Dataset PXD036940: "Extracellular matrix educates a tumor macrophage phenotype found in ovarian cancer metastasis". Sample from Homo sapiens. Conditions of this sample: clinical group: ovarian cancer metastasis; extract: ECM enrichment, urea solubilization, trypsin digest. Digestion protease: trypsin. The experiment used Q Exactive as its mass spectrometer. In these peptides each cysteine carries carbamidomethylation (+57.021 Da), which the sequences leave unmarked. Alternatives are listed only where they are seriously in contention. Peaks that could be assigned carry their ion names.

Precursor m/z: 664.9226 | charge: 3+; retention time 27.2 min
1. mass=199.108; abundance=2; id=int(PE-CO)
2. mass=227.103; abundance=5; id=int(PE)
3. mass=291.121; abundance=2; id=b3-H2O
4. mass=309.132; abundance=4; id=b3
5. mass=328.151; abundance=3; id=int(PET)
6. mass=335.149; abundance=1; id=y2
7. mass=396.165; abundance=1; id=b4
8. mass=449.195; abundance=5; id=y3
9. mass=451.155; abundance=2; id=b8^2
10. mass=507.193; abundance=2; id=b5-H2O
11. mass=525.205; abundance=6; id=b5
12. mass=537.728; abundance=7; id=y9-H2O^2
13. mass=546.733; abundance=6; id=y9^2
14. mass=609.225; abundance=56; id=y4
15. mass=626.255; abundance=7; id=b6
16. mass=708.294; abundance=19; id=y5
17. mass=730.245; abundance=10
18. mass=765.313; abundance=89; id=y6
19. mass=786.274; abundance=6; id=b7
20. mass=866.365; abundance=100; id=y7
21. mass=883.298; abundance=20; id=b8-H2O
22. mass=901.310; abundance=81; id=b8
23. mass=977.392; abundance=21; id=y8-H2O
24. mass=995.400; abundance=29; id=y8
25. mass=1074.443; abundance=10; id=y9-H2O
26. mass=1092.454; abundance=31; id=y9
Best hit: NGHSETCDPETGVCNCR, near certain
Theoretical neutral mass: 1991.7520 Da
Bonds covered: 13 of 16
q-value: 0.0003
Precursor neutral mass: 1991.746 Da
Specificity: one end was not made by the enzyme
Order not fixed by the main ion series: N1-H3, C16-R17